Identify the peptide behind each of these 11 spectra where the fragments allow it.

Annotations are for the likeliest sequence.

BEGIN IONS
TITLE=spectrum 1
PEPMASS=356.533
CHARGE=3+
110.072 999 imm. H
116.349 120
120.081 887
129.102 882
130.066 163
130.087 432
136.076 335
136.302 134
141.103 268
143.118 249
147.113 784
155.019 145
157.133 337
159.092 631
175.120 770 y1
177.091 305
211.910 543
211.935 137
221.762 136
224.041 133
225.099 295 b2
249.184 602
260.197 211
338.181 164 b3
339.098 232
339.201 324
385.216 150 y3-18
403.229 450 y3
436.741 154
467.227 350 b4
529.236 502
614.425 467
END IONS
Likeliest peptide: HSIEVVIDR
Match confidence: highly likely, 95%

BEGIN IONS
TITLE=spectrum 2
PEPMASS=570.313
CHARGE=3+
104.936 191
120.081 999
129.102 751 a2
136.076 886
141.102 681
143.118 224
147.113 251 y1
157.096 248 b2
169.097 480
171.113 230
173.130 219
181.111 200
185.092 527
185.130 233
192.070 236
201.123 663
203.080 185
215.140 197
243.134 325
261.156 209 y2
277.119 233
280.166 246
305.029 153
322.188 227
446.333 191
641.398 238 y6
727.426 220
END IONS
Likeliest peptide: VGNGLEEGVNVGPIINK
Match confidence: highly likely, 90%

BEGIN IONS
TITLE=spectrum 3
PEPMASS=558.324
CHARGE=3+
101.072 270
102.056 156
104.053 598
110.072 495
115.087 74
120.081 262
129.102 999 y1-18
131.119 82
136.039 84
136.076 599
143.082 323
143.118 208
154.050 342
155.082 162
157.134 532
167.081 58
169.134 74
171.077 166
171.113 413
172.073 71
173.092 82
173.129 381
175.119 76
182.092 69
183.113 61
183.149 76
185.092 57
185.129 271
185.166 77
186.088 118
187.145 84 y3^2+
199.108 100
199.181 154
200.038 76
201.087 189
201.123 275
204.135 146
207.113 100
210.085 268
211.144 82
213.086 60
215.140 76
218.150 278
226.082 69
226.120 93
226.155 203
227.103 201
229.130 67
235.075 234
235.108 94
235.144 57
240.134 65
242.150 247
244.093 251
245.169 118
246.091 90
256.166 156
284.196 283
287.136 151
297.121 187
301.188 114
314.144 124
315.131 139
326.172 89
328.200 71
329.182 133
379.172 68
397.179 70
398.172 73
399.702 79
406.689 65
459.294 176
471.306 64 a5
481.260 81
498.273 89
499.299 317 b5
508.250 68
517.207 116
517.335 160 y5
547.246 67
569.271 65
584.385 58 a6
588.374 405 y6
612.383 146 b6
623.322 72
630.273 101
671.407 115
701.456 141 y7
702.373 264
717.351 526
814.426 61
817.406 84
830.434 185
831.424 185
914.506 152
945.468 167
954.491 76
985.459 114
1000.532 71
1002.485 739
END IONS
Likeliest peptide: GRTALLSDGTLAGSILK
Match confidence: highly likely, 90%

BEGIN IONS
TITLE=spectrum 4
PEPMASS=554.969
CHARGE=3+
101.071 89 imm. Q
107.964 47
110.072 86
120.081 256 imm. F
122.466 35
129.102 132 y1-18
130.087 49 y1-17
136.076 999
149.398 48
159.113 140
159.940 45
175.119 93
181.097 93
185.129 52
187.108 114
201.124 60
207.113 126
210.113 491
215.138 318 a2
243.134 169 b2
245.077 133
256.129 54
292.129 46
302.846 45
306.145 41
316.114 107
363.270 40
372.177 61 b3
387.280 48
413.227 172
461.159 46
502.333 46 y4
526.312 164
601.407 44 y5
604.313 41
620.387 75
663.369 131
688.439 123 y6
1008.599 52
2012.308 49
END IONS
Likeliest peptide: LEELFDEVSVVQKK
Match confidence: highly likely, 90%

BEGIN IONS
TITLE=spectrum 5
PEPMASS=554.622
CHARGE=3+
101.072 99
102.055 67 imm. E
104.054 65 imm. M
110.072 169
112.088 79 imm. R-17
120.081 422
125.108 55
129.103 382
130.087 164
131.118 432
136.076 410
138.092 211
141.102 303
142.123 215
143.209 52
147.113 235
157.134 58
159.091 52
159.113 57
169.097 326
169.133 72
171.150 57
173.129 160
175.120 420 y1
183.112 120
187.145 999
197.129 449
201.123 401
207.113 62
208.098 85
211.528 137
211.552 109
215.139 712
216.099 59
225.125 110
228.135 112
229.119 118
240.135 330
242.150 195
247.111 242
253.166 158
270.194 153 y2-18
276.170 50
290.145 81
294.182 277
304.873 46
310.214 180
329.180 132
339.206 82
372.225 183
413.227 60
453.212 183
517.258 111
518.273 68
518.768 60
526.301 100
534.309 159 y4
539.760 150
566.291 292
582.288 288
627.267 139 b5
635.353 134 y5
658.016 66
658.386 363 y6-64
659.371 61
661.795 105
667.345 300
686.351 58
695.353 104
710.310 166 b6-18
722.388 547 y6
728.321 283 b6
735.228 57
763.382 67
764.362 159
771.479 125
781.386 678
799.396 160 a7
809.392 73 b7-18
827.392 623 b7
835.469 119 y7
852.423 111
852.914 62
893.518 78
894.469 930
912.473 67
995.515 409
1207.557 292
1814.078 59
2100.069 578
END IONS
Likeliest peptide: DRPEETVISTVM[+15.9949]LR
Match confidence: highly likely, 90%

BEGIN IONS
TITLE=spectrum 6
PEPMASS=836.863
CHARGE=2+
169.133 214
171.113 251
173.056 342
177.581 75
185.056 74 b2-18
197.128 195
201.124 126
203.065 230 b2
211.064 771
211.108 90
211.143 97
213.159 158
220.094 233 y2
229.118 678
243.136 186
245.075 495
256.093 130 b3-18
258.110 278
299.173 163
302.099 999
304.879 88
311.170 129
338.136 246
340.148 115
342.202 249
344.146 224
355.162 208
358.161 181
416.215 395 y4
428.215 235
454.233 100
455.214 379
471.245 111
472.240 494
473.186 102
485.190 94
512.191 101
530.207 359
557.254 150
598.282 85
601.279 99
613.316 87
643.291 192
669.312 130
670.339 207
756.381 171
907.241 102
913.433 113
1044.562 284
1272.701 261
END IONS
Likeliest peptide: DSAADEPAEELEPVNS
Match confidence: about even, 60%

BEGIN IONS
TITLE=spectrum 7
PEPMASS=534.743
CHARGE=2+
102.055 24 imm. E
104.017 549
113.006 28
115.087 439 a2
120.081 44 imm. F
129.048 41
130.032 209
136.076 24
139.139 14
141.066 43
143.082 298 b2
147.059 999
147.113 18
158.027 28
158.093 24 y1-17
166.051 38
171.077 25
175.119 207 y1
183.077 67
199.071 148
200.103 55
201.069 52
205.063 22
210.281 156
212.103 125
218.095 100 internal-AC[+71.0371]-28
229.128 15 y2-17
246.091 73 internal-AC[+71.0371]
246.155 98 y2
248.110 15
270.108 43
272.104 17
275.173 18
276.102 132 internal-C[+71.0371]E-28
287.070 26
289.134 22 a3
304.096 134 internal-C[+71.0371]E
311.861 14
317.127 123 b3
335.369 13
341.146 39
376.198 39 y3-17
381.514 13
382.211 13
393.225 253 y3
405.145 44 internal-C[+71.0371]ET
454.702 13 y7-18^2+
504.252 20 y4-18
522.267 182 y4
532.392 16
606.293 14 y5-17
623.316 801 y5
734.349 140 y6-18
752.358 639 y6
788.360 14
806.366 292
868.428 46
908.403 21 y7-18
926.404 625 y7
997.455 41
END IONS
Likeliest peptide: AAC[+71.0371]ETEFAR
Match confidence: highly likely, 90%

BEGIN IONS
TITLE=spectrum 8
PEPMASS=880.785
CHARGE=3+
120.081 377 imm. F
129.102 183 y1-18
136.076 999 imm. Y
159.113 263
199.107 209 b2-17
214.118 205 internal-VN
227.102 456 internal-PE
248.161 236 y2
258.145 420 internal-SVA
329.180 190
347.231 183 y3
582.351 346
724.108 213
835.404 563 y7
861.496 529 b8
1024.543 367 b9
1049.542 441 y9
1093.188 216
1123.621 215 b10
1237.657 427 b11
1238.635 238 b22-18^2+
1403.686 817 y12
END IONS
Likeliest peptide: KSVAFSLQYVNPEQTLTEEEVTK
Match confidence: highly likely, 90%

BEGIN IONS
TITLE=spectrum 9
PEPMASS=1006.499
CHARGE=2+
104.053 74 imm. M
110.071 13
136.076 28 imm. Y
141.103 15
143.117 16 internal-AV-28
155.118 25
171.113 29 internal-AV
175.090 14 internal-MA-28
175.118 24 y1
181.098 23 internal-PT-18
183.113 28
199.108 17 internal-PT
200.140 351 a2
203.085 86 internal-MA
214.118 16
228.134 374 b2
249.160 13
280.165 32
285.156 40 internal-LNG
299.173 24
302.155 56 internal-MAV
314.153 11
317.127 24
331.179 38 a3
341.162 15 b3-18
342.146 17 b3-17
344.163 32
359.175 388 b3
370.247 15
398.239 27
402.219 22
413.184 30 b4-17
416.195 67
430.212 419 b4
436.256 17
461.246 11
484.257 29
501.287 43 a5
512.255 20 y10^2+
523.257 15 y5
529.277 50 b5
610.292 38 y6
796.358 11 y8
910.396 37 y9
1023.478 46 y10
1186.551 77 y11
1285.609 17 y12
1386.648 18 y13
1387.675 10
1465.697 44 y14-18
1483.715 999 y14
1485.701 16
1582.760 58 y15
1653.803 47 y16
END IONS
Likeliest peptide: NIMAVPTVYLNGESFGSGR
Match confidence: almost certain, 99%

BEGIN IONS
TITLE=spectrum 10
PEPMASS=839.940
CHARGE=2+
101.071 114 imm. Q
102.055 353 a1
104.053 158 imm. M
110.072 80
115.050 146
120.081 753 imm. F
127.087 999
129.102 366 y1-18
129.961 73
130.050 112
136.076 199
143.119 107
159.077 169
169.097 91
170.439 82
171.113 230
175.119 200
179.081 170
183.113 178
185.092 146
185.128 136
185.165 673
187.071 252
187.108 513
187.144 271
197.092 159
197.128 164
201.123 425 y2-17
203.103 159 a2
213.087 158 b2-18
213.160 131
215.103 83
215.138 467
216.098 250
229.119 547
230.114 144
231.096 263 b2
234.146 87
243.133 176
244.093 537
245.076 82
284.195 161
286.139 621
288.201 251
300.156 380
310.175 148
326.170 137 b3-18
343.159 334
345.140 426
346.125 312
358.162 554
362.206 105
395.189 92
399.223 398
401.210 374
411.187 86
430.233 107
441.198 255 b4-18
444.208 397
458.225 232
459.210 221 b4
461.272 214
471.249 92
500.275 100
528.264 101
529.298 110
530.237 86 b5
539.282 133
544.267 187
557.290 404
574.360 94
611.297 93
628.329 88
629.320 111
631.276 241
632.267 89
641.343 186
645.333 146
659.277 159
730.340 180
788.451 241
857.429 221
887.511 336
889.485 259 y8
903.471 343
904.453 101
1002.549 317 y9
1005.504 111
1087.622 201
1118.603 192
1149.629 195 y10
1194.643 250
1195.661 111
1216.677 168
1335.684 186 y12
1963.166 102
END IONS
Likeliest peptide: ETLDAFIDAMIQIAK
Match confidence: highly likely, 90%

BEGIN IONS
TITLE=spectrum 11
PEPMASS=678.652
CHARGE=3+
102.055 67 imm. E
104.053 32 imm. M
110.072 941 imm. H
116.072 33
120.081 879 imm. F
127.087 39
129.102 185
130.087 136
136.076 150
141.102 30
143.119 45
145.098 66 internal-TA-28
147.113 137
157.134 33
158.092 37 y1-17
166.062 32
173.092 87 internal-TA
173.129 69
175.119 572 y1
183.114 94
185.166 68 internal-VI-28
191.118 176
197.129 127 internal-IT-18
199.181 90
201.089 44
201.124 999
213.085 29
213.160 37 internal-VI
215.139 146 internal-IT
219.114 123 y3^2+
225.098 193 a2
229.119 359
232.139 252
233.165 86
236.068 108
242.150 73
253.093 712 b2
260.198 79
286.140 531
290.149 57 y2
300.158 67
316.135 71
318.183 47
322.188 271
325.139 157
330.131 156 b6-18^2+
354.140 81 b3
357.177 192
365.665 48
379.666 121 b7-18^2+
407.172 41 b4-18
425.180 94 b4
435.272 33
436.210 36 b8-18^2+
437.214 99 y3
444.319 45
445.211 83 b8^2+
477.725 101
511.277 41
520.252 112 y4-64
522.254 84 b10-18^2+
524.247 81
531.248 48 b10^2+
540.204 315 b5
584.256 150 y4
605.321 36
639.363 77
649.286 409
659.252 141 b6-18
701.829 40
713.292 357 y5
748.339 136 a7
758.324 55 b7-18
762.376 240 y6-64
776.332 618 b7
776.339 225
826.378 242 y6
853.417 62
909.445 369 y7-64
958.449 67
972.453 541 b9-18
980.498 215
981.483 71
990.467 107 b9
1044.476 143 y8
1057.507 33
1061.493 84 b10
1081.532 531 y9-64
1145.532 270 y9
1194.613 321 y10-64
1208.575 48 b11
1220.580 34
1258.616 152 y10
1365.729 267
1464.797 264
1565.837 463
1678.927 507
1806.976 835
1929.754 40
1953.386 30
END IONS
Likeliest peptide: DHTADHVITAFIEM[+15.9949]FDR
Match confidence: almost certain, 99%

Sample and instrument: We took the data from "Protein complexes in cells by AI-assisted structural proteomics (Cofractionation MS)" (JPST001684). Sample origin: Bacillus subtilis subsp. subtilis str. 168. Digest: trypsin. Instrument: Q Exactive.